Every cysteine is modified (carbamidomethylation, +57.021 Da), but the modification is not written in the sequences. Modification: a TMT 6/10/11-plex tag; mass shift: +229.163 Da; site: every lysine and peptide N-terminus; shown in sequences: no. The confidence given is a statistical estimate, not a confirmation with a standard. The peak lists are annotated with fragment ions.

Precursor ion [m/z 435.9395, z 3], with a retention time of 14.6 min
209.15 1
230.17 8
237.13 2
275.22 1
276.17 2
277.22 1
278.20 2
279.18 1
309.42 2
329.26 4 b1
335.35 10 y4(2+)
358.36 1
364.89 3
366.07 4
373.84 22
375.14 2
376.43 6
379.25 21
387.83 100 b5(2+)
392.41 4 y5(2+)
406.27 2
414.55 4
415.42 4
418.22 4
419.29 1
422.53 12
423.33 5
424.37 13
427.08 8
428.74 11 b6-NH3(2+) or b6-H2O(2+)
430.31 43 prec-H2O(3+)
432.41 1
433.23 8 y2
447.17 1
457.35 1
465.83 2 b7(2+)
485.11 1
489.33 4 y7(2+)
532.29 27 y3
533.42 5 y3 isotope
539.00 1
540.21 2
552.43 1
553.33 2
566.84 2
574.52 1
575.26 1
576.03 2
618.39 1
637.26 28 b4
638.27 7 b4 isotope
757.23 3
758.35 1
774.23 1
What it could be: {"VPPNHVGK": "confident"}
Precursor error: -0.3 ppm; Share of listed intensity explained: 61%; From protein: Protein FAM98A (FAM98A, Q8NCA5); Protein positions: 182-189; Protein's organism: Homo sapiens; Neutral mass: 1304.797 Da; Order not fixed by the main ion series: none

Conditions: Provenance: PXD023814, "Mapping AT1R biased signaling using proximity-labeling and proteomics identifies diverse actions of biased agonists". Biological source: Homo sapiens. Sample conditions: material: cells (streptavidin-enriched proximity-labeled proteins); genotype: doxycycline-inducible AT1R-APEX overexpression; extract: biotin-streptavidin enrichment; method: TMT multiplexed labeling, Orbitrap. Proteolysis: trypsin. For these spectra the fragmentation method was CID. Fragment m/z values are accurate only to about 0.5.